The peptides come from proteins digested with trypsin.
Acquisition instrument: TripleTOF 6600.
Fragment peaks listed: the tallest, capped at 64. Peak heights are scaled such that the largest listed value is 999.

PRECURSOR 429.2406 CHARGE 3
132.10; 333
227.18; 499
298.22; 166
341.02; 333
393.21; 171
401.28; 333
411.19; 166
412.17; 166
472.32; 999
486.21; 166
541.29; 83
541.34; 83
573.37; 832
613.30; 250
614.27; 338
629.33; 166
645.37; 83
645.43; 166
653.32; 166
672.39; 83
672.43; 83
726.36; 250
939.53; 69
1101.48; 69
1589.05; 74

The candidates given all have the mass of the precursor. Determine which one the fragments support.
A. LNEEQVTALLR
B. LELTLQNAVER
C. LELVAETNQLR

Candidate A, LNEEQVTALLR.

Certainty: 0.99
Fragment matches:
mz,ion
401.28,y3
472.32,y4
573.37,y5
672.43,y6
486.21,b4
614.27,b5
227.18,internal LL